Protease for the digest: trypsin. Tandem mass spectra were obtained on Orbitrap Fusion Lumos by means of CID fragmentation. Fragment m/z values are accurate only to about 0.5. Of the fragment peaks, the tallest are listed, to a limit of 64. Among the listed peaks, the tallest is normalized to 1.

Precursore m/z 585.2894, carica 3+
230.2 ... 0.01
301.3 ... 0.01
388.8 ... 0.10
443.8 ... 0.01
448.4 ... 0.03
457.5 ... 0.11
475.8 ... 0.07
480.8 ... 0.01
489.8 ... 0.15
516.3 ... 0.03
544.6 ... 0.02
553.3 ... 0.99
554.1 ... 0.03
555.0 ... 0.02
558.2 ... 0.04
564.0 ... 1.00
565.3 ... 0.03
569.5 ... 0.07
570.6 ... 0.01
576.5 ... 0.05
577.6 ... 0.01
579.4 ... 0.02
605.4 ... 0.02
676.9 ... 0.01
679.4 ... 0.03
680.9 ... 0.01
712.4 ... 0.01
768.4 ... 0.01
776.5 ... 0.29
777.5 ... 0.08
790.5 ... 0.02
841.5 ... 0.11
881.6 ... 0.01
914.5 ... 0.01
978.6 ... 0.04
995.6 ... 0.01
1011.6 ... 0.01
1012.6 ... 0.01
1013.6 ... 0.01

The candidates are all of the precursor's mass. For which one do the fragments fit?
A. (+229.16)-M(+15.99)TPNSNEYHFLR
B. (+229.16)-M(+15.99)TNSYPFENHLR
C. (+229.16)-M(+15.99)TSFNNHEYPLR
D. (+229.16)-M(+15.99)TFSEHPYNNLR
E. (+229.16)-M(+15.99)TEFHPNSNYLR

D

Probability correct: 99%
Peak assignments: y6(2+) 388.8 | y7-H2O(2+) 448.4 | y7(2+) 457.5 | b6(2+) 489.8 | y4 516.3 | y9(2+) 565.3 | y5 679.4 | y6 776.5 | y6 13C 777.5 | b5 841.5 | b6 978.6